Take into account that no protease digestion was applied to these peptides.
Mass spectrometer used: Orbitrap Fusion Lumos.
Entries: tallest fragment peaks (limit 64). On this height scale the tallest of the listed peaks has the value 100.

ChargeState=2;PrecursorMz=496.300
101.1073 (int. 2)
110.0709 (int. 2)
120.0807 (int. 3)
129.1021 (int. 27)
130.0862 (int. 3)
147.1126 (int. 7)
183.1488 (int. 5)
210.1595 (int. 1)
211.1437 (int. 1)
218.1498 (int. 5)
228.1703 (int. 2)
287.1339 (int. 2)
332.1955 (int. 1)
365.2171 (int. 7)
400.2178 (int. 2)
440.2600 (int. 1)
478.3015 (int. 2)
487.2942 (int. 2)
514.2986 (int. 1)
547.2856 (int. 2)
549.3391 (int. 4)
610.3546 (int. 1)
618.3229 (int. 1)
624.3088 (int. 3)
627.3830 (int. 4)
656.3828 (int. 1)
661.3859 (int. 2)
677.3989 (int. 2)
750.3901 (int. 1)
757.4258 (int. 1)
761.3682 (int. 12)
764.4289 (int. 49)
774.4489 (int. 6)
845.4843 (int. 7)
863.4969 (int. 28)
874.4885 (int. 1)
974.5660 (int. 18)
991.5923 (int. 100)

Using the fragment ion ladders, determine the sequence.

The precursor sits at m/z 496.300 with charge 2+, so the neutral mass is 990.585 Da.

In the y series, reading runs from the C-terminus and begins at water plus a proton (19.018):
y1 147.1126: +128.0948 = K
y2 218.1498: +71.0372 = A
y3 365.2171: +147.0673 = F
y4 478.3015: +113.0844 = L/I
y5 549.3391: +71.0376 = A
y6 677.3989: +128.0598 = Q
y7 764.4289: +87.0300 = S
y8 863.4969: +99.0680 = V
Between the last y ion and the whole peptide (MH+): 128.10 = K

Stepping through the b ions from the N-terminus, beginning from a proton (1.007):
b2 228.1703: +227.1630 = a gap that fits K + V (order open)
b? 514.2986: +286.1283 = an unresolved gap
b? 627.3830: +113.0844 = L/I
b? 774.4489: +147.0659 = F
b? 845.4843: +71.0354 = A
Whole peptide (MH+, less water) minus the last b ion: 128.10 = K

Peptide: KVSQALFAK | calculated mass: 990.586 Da. The masses do not tell L from I, so that choice is not read from the ladders.

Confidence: secure, 99%
Peak annotations:
- a1, 101.11
- imm(F), 120.08
- y1-H2O, 129.10
- y1-NH3, 130.09
- y1, 147.11
- b2-H2O, 210.16
- b2-NH3, 211.14
- y2, 218.15
- b2, 228.17
- int. SQA, 287.13
- int. ALF, 332.20
- y3, 365.22
- int. SQAL, 400.22
- y4, 478.30
- parent-H2O++, 487.29
- b5, 514.30
- y5, 549.34
- b6-NH3, 610.35
- b6, 627.38
- y6, 677.40
- b7-NH3, 757.43
- y7, 764.43
- b7, 774.45
- b8, 845.48
- y8, 863.50
- parent, 991.59